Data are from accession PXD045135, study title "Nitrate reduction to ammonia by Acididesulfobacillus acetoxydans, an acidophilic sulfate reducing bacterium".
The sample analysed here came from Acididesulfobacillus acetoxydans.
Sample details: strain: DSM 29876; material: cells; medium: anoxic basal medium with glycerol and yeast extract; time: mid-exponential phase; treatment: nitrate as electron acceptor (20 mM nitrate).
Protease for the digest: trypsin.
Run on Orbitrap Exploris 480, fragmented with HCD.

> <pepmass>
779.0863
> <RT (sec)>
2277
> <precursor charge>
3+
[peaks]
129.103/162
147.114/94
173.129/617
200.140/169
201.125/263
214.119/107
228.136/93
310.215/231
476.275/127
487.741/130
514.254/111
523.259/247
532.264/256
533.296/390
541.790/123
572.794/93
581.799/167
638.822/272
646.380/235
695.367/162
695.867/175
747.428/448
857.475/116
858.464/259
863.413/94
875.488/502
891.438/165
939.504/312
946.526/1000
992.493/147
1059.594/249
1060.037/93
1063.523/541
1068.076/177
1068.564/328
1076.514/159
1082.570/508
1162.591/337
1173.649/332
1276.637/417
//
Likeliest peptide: SLGGSDRFATAVNIAQTLGSLEK - very high
Modified residues: none | Formula: C100H167N29O35 | Matched intensity: 77% | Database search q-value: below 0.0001 | Observed mass: 2334.237 Da | Stretches of unproven order: S1-L2, G3-A9, S20-E22
Identified fragments:
129.103 y1-H2O
147.114 y1
173.129 a2
200.140 int. NI-CO
201.125 b2
214.119 int. VN
228.136 int. NI
476.275 y4
487.741 b10-H2O²⁺
523.259 b11-H2O²⁺
532.264 b11²⁺
533.296 y5
572.794 b12-H2O²⁺
581.799 b12²⁺
638.822 b13²⁺
646.380 y6
695.367 b14²⁺
695.867 b14²⁺+i
747.428 y7
857.475 y8-H2O
858.464 y8-NH3
875.488 y8
891.438 b9
946.526 y9
992.493 b10
1063.523 b11
1162.591 b12
1173.649 y11
1276.637 b13